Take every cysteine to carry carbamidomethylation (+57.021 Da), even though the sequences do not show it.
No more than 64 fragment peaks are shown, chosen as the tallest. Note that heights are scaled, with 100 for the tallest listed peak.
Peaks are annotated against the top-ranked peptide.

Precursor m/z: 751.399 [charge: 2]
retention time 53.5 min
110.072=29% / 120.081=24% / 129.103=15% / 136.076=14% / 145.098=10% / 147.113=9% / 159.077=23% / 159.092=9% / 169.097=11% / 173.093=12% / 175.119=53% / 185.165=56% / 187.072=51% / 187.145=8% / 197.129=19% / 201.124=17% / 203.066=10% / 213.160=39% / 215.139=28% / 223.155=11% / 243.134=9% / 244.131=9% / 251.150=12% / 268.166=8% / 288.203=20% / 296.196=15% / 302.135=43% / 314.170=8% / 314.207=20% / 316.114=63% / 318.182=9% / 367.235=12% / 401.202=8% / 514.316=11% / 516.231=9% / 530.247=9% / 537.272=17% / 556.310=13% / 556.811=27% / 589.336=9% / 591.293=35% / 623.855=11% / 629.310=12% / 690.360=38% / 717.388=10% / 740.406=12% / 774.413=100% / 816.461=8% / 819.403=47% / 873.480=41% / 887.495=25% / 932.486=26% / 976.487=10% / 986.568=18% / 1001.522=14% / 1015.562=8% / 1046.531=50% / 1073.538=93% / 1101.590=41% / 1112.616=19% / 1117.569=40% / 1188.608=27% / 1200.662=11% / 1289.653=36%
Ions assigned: y1 at 175.119 | b2 at 203.066 | y2 at 288.203 | b3 at 302.135 | internal DVV at 314.170 | b4 at 401.202 | b5 at 516.231 | y5 at 589.336 | b6 at 629.310 | y6 at 717.388 | y7 at 774.413 | y8 at 873.480 | y9 at 986.568 | y10 at 1101.590 | y11 at 1200.662
Sequence: SDVVDLVGQTAELR (prob. 99%)
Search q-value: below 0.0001
Protein: Protein translocase subunit SecD (secD, Q0RNU3)
Residues whose order the peaks leave open: S1-D2, T10-E12
Further peaks fit a co-eluting peptide: VLTAANLEVGMLDR, charge 2, m/z 751.40; its peaks: b2 at 213.160 | b3 at 314.207 | y5 at 591.293 | y6 at 690.360 | y7 at 819.403 | y8 at 932.486 | y9 at 1046.531 | y10 at 1117.569 | y11 at 1188.608 | y12 at 1289.653

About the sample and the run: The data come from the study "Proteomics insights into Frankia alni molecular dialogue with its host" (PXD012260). Organism(s): Frankia alni ACN14a. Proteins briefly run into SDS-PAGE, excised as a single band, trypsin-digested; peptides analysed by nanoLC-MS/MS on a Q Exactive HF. Digestion: trypsin.